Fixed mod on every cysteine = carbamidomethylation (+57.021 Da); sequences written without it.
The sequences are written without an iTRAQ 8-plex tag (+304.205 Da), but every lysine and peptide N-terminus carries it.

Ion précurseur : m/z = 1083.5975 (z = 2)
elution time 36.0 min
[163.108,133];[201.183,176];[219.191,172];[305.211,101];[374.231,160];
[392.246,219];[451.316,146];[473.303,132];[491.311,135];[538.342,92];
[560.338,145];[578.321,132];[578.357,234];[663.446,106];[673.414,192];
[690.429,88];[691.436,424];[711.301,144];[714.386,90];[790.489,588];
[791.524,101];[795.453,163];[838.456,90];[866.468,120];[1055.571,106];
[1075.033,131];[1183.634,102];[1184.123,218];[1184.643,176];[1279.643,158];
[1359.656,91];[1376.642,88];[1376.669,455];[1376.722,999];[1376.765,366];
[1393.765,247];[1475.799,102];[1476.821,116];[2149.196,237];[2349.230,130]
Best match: SVSIVPPAYYAHLAAFR
Probability: 90%
Mods: only the fixed ones; Molecular formula: C96[13C]7H156N25[15N]O25; Calculated monoisotopic mass: 2165.1940 Da; Mass error: -6.3 ppm; Matched intensity: 41%; Precursor neutral mass: 2165.180 Da
Assigned peaks:
1279.64 → y11
1376.72 → y12
1475.80 → y13
838.46 → y15²⁺
392.25 → b1
491.31 → b2
691.44 → b4
790.49 → b5
473.30 → b2-H2O
560.34 → b3-H2O
673.41 → b4-H2O

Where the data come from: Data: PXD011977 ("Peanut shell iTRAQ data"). The sample is from Arachis hypogaea. Experimental condition: run type: fraction series; material: shell; extract: high-pH reversed-phase peptide fraction; itraq channels: mixed treatment conditions. The protease here was trypsin. Acquisition was done on TripleTOF 5600.